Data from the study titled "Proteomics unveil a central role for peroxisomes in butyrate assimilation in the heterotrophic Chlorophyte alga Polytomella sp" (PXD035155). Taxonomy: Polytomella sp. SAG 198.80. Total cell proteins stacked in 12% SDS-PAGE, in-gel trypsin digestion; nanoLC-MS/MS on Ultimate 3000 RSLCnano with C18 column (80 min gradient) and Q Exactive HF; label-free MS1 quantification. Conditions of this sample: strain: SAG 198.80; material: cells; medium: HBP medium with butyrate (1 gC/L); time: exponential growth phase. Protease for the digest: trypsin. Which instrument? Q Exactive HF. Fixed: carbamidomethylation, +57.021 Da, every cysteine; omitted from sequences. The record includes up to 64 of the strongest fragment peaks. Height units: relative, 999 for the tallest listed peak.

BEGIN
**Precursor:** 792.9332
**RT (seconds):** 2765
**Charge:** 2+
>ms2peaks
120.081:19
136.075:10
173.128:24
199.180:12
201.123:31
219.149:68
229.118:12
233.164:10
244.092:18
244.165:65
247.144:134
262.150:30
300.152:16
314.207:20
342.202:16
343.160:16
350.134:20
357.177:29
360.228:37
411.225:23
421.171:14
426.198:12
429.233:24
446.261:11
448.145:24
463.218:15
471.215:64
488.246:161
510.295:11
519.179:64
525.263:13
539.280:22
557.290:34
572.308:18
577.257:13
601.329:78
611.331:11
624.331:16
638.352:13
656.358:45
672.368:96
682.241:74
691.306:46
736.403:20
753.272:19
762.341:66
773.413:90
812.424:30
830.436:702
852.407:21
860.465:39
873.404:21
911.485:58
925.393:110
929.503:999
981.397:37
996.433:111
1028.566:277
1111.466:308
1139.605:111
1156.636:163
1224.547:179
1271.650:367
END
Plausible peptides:
1. SLIDQVVGTALPESR (confidence 99%)
PTMs: none | Calculated mass: 1583.8519 Da | Protein match: Clathrin heavy chain (PPAR00522_LOCUS12783, A0A7S0V4E8)
Interpreted peaks:
mz,ion
173.128,a2+
201.123,b2+
229.118,internal ID
244.092,internal DQ
262.150,y2+
314.207,b3+
342.202,internal LID
343.160,internal DQV
357.177,internal IDQ
411.225,b4-H2O+
429.233,b4+
471.215,y4-NH3+
488.246,y4+
539.280,b5-H2O+
557.290,b5+
601.329,y5+
638.352,b6-H2O+
656.358,b6+
672.368,y6+
773.413,y7+
812.424,y8-H2O+
830.436,y8+
911.485,y9-H2O+
929.503,y9+
1028.566,y10+
1139.605,y11-NH3+
1156.636,y11+
1271.650,y12+